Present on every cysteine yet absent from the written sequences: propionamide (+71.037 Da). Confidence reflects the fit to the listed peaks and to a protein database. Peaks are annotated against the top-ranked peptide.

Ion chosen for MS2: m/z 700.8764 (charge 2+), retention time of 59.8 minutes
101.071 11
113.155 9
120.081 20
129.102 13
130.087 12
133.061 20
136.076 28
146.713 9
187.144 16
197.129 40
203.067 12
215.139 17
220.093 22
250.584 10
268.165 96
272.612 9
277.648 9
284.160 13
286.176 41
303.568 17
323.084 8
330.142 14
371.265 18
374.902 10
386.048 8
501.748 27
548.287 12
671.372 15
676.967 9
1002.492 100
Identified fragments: 548.29 is y4, 1002.49 is y8, 501.75 is y8^2, 215.14 is b2, 286.18 is b3, 129.10 is y1-18, 130.09 is y1-17, 197.13 is b2-18, 268.17 is b3-18, 187.14 is a2
Match: LTALPDELCNLK, 0.90
Mods: only the fixed ones | Theoretical neutral mass: 1399.7381 Da | Intensity explained: 58% | Precursor neutral mass: 1399.738 Da

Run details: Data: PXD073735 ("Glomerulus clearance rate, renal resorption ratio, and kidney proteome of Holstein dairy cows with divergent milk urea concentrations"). The origin of the sample is Bos taurus. Recorded for this sample: strain: German Holstein; material: kidney cortex and medulla; medium: total mixed ration, 15% crude protein. Proteolysis was carried out with trypsin. Note that the instrument was Q Exactive HF.